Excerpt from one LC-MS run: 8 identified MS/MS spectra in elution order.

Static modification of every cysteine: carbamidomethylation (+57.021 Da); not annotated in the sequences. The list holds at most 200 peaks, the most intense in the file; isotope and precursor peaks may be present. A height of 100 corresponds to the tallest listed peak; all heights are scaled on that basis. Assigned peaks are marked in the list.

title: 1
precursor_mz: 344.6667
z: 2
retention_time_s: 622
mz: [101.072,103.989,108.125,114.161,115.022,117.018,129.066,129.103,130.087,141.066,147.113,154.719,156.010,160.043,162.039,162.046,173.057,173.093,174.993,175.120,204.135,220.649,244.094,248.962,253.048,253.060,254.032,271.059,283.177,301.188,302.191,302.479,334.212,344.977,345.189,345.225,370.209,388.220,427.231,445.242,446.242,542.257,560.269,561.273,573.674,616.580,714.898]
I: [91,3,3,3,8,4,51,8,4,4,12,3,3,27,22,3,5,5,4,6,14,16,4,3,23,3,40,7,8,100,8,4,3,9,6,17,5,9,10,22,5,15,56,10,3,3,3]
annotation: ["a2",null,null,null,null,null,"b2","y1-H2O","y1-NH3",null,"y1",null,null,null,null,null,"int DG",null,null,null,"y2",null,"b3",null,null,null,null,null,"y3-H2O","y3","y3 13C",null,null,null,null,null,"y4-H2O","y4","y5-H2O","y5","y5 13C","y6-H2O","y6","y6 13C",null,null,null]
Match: GADGSPGK
How sure: very strong, 99%
Other possibilities: none
Mass error: +0.1 ppm; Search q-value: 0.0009; Taxon: Homo sapiens; Order not shown by the fragments: G1-A2

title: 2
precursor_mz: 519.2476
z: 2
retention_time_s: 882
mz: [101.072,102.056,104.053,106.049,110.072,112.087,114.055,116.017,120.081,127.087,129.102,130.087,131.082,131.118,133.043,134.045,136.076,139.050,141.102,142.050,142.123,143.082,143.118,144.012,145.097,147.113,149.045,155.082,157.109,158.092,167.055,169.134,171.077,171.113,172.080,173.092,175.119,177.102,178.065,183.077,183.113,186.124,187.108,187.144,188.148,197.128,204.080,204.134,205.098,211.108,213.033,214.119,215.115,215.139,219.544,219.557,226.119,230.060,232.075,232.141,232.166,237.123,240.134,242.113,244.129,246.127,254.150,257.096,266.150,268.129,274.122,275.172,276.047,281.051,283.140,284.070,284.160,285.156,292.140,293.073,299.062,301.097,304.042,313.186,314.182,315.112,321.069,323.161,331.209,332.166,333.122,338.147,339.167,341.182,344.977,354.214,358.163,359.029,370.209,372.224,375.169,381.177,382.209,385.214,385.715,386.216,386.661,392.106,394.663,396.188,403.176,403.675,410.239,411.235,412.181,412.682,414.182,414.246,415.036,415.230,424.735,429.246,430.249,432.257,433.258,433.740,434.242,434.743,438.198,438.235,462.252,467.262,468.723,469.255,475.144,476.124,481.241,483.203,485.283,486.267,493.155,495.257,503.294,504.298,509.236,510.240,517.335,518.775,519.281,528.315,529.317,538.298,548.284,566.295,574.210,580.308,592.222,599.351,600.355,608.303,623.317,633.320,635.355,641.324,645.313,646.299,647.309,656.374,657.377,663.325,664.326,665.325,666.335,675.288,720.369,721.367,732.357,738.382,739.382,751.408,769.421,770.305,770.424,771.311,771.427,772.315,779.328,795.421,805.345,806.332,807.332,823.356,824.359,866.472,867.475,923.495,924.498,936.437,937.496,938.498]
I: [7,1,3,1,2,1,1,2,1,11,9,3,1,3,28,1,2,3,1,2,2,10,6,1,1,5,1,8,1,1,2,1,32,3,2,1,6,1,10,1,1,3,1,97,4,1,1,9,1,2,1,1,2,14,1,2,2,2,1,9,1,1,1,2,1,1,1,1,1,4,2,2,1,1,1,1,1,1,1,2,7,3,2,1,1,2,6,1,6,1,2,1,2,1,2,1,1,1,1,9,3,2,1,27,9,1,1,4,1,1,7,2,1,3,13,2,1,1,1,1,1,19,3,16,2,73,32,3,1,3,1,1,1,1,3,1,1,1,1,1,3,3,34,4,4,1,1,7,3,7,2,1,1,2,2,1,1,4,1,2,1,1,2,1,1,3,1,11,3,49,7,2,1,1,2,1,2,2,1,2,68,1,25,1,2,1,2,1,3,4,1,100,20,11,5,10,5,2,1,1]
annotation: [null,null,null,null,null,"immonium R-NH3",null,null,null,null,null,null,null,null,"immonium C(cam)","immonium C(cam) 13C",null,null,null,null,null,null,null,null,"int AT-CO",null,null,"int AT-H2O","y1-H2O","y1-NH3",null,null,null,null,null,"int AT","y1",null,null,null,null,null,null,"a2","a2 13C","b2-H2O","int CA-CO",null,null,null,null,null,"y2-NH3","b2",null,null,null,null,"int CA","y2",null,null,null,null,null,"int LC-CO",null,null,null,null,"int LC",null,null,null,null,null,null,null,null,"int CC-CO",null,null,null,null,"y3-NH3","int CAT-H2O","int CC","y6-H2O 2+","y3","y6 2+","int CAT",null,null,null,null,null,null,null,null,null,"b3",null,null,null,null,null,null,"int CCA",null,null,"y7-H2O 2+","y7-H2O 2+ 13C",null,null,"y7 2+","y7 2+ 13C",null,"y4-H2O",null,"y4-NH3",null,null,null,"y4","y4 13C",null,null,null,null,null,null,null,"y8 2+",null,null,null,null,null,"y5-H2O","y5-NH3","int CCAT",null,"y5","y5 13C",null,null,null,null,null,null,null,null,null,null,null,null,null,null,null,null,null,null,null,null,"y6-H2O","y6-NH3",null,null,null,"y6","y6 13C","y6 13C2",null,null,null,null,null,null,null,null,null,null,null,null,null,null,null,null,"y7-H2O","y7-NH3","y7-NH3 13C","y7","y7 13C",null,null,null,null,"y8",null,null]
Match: TLCCATVGR
How sure: very strong, 99%
Other possibilities: none
Mass error: +1.2 ppm; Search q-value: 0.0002; Taxon: Homo sapiens; Order not shown by the fragments: none

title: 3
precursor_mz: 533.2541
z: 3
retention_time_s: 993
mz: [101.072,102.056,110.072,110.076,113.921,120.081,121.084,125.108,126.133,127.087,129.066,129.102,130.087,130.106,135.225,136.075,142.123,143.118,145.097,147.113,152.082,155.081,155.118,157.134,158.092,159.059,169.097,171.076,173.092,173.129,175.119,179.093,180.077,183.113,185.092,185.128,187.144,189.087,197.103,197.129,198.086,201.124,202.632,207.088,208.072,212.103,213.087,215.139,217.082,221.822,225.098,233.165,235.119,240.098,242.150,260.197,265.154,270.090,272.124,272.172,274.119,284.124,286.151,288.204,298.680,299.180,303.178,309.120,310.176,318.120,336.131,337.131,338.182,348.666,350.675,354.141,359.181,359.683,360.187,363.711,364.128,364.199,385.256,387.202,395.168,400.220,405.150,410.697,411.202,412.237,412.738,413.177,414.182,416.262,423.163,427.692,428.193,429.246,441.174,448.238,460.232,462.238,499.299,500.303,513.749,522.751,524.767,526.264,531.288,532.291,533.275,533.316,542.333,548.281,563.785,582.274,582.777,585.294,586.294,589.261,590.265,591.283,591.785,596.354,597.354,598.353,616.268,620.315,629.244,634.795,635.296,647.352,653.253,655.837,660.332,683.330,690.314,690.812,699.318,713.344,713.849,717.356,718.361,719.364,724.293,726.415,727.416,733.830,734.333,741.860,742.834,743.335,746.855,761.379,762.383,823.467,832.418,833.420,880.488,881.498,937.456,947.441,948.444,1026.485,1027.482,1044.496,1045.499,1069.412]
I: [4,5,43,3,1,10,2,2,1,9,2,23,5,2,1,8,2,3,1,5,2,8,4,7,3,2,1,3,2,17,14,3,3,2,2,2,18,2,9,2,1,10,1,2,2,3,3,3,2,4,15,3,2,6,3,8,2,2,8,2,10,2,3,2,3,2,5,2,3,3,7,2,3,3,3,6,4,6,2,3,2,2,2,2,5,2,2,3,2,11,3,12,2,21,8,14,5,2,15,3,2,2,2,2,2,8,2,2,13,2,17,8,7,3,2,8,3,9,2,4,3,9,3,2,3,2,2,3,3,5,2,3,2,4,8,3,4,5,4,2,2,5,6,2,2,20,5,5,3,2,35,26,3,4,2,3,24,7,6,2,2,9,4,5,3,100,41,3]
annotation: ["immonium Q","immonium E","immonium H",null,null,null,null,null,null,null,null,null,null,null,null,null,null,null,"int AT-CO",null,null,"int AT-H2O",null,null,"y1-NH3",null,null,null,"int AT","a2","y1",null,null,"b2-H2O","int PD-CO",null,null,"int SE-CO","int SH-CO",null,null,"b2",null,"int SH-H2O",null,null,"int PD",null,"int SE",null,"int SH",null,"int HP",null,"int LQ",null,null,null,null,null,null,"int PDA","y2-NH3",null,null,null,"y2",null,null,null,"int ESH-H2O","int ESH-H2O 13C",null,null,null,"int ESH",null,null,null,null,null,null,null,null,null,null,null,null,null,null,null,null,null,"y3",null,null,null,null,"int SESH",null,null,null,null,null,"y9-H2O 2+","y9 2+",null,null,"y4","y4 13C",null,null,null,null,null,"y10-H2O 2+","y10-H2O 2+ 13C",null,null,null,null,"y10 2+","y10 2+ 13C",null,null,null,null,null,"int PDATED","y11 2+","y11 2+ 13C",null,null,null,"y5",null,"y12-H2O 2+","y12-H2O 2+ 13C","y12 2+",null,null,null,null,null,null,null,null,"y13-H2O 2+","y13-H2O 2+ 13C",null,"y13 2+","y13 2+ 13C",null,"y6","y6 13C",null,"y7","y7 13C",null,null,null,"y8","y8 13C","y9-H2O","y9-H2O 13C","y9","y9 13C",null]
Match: LSESHPDATEDLQR
How sure: very strong, 99%
Other possibilities: none
Mass error: +1.6 ppm; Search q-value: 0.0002; Taxon: Homo sapiens; Order not shown by the fragments: none

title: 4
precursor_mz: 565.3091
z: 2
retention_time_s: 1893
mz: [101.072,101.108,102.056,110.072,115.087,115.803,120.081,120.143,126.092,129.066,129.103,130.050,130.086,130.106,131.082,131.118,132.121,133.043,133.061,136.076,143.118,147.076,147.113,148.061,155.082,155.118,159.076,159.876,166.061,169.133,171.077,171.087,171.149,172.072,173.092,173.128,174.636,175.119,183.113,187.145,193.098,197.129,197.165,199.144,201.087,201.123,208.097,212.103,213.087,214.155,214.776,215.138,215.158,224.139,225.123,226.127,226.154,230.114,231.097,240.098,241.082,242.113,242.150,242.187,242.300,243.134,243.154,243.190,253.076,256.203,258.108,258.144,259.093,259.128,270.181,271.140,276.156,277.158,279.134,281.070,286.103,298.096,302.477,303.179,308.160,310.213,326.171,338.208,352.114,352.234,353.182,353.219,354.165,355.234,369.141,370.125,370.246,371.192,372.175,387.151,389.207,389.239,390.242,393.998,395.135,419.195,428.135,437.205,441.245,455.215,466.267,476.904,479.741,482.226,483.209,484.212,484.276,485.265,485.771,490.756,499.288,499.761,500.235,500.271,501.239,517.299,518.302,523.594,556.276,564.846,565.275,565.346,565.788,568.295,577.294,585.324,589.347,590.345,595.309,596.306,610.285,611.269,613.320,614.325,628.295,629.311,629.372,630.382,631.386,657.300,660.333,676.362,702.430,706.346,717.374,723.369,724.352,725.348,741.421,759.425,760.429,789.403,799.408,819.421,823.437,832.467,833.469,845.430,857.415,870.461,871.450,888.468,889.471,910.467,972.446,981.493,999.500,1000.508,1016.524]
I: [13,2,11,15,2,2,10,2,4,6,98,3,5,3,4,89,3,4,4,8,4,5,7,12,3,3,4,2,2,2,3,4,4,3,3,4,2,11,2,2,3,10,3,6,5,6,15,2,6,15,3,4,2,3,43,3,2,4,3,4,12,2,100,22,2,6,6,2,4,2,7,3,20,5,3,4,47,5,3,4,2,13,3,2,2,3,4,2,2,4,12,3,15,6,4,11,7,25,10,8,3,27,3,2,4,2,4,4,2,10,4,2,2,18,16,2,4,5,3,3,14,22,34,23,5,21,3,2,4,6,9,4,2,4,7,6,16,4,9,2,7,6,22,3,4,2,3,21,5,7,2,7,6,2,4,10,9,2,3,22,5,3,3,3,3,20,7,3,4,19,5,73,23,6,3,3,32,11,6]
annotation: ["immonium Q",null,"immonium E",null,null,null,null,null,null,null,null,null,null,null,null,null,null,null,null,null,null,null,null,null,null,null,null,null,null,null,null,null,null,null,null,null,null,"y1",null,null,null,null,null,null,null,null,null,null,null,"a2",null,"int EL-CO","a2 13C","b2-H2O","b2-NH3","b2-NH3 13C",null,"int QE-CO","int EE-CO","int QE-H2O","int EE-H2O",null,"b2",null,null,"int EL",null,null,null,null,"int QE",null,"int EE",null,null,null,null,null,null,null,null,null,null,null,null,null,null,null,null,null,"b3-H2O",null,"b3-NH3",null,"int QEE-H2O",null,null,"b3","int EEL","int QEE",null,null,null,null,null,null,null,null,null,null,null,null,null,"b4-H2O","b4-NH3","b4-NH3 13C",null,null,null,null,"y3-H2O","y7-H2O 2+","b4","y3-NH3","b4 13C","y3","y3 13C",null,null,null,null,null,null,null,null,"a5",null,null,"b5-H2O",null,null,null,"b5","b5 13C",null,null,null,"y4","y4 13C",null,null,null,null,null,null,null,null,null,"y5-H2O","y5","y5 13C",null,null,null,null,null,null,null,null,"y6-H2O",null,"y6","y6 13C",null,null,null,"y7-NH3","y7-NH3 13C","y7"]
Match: LQEELRWR
How sure: very strong, 99%
Other possibilities: none
Mass error: -0.3 ppm; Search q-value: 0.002; Order not shown by the fragments: R6-W7

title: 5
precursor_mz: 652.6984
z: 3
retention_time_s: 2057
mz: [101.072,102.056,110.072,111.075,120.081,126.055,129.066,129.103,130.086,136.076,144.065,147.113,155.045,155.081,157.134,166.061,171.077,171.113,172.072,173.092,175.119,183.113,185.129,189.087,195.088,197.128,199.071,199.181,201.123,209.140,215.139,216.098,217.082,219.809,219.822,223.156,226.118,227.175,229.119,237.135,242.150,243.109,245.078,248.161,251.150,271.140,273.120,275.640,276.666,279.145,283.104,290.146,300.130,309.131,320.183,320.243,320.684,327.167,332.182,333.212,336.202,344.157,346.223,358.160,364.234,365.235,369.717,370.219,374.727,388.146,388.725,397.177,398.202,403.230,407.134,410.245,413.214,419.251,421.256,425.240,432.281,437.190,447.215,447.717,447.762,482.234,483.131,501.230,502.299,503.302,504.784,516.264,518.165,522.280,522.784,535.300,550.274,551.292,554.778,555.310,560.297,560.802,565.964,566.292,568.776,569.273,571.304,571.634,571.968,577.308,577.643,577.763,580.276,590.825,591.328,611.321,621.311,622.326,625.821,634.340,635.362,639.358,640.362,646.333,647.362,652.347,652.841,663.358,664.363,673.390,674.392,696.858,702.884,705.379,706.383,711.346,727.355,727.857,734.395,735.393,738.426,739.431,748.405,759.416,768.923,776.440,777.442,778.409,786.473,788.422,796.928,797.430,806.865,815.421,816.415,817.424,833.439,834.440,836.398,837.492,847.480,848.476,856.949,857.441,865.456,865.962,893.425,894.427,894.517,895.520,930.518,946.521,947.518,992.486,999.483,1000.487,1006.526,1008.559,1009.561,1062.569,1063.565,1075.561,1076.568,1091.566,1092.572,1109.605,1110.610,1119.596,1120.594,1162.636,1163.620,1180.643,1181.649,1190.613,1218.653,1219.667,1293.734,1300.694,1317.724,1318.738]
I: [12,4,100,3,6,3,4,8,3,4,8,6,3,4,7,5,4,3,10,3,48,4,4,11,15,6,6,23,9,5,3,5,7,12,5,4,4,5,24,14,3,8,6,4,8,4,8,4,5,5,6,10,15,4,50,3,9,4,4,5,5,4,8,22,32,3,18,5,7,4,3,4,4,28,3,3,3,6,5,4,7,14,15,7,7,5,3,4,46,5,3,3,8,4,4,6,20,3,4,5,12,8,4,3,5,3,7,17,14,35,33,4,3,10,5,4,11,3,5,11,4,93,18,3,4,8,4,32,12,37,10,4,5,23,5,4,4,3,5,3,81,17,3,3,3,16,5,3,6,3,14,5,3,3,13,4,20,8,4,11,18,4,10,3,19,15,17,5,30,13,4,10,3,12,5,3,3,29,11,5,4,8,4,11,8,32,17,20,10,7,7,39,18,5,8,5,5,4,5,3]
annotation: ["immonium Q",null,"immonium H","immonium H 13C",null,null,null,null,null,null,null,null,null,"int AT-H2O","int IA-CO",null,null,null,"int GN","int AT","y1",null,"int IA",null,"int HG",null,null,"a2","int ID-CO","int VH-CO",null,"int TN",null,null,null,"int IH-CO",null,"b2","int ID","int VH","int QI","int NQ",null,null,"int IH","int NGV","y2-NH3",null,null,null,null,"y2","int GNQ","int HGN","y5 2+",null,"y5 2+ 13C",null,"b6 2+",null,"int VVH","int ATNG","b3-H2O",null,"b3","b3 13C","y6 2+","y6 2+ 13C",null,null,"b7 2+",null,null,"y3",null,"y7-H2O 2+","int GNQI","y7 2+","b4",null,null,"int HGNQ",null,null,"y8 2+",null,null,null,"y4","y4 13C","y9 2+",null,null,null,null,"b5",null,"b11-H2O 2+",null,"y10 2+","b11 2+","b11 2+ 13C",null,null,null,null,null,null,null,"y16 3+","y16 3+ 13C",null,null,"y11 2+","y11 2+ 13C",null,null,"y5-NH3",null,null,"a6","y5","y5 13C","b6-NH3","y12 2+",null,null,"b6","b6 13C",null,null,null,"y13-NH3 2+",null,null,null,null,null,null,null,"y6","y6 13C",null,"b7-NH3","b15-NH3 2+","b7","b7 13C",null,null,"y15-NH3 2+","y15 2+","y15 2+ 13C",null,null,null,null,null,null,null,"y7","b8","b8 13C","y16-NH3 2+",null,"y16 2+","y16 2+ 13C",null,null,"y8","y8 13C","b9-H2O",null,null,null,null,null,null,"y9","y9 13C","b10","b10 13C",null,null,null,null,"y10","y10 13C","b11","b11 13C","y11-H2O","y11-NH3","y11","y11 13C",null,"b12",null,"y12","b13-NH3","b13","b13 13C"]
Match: IIHGNQIATNGVVHVIDR
How sure: very strong, 99%
Other possibilities: none
Mass error: +1.7 ppm; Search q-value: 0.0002; Taxon: Homo sapiens; Order not shown by the fragments: none

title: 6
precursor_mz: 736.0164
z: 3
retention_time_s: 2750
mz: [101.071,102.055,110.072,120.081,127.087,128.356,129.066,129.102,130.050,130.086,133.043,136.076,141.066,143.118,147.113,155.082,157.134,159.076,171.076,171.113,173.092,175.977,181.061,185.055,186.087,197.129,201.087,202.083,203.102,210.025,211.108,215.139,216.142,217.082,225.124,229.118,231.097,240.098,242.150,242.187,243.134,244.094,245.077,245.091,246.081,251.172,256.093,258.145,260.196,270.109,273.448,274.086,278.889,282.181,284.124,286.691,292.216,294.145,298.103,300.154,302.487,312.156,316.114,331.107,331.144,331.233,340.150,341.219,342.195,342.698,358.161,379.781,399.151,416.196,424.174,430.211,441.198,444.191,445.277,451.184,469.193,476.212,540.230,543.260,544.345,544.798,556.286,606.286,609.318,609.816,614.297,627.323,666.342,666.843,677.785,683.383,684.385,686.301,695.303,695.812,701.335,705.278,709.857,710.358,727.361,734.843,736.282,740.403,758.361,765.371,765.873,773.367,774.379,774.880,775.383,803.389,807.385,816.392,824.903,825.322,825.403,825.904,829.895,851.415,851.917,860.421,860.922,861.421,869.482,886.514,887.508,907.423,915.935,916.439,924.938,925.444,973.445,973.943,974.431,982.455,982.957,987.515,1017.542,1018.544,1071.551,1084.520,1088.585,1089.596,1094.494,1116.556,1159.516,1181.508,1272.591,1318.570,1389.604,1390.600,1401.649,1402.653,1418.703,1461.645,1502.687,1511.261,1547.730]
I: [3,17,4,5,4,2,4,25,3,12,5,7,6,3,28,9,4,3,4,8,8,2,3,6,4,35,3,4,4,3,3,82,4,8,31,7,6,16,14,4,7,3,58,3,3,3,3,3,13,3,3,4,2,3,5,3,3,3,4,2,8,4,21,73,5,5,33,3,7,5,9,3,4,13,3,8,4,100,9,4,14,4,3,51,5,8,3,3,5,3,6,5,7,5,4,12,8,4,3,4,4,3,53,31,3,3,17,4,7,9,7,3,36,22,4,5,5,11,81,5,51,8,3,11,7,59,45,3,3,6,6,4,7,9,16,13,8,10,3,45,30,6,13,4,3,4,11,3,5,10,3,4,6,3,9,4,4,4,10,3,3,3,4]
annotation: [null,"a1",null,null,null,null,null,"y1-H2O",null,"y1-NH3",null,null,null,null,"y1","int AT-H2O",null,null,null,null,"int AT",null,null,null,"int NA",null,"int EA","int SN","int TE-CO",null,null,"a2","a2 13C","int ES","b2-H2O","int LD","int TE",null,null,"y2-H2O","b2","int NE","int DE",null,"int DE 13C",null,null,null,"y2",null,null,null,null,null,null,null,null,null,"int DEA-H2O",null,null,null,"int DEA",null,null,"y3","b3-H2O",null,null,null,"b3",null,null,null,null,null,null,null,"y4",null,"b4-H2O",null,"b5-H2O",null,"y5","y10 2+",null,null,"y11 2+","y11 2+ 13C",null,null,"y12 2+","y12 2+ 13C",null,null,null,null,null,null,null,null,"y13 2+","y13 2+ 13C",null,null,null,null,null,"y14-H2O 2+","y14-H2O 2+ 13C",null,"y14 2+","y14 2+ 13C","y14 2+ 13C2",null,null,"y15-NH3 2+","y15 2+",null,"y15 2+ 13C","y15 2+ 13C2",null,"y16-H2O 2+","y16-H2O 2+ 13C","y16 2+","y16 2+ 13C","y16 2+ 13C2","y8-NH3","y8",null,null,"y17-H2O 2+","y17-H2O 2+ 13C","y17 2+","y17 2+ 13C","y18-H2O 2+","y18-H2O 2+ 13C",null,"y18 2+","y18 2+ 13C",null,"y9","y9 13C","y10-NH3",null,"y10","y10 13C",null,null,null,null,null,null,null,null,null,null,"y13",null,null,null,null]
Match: ELDEATESNEAMGREVNALK
How sure: very strong, 99%
Other possibilities: none
Mass error: +2.5 ppm; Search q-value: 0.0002; Taxon: Homo sapiens; Order not shown by the fragments: E1-L2, G13-E15

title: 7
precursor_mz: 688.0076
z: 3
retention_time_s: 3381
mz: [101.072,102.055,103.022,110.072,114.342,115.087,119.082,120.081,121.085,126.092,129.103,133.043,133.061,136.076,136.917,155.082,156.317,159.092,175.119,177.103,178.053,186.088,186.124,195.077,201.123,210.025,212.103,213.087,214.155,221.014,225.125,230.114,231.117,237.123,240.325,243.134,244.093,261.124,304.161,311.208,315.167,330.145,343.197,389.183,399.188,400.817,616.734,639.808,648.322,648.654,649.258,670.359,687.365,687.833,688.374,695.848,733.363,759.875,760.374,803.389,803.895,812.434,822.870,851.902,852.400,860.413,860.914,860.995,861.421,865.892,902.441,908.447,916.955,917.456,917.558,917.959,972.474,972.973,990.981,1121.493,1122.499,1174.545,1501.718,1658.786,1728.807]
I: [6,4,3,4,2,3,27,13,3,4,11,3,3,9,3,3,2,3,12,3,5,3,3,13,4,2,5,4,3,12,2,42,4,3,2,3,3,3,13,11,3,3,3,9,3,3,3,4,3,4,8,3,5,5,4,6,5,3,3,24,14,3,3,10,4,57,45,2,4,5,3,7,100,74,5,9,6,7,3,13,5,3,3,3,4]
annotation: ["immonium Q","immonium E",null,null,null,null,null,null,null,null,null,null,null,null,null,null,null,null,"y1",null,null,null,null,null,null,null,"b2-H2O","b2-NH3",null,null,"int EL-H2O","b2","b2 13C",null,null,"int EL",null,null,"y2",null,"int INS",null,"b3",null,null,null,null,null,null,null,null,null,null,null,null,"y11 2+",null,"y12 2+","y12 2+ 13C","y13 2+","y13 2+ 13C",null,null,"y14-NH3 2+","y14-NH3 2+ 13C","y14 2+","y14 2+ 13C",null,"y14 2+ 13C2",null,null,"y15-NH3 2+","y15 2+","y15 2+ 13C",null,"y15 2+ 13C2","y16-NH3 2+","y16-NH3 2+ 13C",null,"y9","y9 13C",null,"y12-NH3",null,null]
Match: TQINSQLRPMMSELEER
How sure: very strong, 99%
Other possibilities: none
Mass error: +1.3 ppm; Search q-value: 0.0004; Taxon: Homo sapiens; Order not shown by the fragments: T1-Q2, L7-R8, P9-E15

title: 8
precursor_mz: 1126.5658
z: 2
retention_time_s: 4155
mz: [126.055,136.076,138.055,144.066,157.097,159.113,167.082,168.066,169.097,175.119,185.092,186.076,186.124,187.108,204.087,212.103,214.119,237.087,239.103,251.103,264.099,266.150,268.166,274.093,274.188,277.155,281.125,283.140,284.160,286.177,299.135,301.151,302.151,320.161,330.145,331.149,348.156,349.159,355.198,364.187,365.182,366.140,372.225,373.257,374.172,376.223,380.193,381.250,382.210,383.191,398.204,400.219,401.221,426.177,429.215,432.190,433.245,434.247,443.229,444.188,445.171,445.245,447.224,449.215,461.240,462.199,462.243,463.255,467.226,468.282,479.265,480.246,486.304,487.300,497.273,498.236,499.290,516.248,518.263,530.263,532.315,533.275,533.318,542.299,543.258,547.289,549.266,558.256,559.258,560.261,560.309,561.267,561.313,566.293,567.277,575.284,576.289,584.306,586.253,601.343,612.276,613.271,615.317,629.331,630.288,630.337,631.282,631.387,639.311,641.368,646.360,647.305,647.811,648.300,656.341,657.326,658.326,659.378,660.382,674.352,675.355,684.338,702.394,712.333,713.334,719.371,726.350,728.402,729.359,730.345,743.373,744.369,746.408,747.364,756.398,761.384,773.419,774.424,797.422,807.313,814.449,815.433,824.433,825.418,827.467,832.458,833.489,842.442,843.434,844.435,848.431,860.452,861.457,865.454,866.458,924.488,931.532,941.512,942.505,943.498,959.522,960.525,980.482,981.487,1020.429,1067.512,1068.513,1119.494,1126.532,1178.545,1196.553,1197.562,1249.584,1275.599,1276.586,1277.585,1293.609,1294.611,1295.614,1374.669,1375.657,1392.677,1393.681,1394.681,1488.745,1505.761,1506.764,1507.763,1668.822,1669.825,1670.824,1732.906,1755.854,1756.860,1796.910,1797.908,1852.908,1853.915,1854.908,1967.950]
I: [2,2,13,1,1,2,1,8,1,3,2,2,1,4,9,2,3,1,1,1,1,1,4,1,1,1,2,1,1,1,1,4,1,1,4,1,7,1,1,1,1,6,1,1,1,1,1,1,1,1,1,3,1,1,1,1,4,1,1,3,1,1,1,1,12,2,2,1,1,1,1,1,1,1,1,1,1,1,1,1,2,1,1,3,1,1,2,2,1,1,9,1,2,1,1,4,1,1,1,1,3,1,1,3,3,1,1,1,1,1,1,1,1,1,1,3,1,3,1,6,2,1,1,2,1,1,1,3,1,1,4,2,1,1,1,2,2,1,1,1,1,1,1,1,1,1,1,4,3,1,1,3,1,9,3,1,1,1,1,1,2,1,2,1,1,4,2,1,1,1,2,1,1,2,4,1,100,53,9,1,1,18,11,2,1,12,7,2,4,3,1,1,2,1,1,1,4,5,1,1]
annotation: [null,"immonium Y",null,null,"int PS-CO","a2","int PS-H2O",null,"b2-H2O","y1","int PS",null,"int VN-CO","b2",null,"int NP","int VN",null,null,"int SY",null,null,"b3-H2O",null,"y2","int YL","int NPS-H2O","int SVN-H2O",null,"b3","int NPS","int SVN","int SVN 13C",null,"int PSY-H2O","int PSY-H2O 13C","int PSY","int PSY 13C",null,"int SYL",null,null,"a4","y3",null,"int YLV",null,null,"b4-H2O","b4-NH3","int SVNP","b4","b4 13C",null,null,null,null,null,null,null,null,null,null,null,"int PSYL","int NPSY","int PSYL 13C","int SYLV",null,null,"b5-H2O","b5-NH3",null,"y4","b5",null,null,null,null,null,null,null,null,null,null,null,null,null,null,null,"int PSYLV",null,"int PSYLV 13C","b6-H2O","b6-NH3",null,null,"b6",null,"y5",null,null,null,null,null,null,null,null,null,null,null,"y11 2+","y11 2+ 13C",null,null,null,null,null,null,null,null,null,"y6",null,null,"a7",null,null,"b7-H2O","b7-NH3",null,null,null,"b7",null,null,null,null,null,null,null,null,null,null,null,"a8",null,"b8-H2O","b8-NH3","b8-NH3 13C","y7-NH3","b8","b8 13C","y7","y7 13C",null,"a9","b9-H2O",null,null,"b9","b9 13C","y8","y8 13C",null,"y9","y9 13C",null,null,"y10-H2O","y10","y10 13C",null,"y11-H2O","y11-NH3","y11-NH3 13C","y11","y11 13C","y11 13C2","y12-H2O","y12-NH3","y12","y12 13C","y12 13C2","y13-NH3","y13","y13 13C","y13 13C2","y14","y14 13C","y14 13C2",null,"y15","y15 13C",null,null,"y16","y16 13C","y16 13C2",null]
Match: VSVNPSYLVPESDYTNNVVR
How sure: very strong, 99%
Other possibilities: none
Mass error: +2.2 ppm; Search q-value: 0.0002; Taxon: Homo sapiens; Order not shown by the fragments: V1-S2

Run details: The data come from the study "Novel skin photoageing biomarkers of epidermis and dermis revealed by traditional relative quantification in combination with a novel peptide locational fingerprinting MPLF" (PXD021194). The sample originates from Homo sapiens. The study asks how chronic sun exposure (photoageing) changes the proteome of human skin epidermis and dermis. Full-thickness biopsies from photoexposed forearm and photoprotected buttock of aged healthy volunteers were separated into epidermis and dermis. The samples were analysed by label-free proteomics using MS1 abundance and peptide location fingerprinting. Proteins were cut into peptides with trypsin. Analysis was carried out on Q Exactive.